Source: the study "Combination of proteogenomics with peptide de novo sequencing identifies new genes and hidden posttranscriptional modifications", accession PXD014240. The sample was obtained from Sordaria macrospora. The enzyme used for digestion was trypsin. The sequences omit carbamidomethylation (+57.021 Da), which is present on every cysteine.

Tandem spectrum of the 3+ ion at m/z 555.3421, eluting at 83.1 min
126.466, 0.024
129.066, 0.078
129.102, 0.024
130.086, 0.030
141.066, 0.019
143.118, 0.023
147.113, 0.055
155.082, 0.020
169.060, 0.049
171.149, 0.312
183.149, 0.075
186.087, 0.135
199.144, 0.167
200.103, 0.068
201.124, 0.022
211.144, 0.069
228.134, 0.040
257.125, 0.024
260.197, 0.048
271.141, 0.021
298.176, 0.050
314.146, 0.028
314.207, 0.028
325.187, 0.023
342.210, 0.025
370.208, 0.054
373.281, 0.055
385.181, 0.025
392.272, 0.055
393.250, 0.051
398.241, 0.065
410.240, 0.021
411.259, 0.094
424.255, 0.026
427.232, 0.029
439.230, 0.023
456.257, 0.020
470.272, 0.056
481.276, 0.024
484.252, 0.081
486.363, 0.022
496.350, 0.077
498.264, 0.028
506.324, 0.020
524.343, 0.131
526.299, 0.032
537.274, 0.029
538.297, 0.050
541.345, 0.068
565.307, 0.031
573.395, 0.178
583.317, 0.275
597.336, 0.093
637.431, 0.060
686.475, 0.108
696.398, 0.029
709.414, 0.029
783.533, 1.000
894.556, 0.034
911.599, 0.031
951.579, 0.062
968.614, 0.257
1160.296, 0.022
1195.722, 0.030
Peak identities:
y(1) +K	147.11
y(2) +L	260.20
y(3) +L	373.28
y(4) +L	486.36
y(5) +S	573.40
y(6) +L	686.48
y(7) +P	783.53
y(7) 2+	392.27
y(8) +Q	911.60
y(9) +G	968.61
y(10) 2+ +I	541.35
y(12) +GG	1195.72
b(2) +VV	199.14
b(5) +AGA	398.24
b(7) +AG	526.30
b(8) +G	583.32
b(9) +I	696.40
y(1)-H2O	129.10
y(1)-NH3	130.09
y(8)-NH3	894.56
y(9)-NH3	951.58
b(8)-H2O	565.31
a(2)	171.15
internal AG	129.07
internal PL-CO	183.15
internal GQ	186.09
internal AGA	200.10
internal LS	201.12
internal PL	211.14
internal VAG	228.13
internal GAAG	257.13
internal AGAA	271.14
internal PLS	298.18
internal LSL	314.21
internal PLSL	411.26
internal PLSLL	524.34
internal PLSLLL	637.43
Rank 1: VVAGAAGGIGQPLSLLLK 99%
Modified residues: none
Molecular formula: C76H134N20O21
Theoretical neutral mass: 1663.0032 Da
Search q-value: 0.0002
Residues the ladder does not order: A3-A5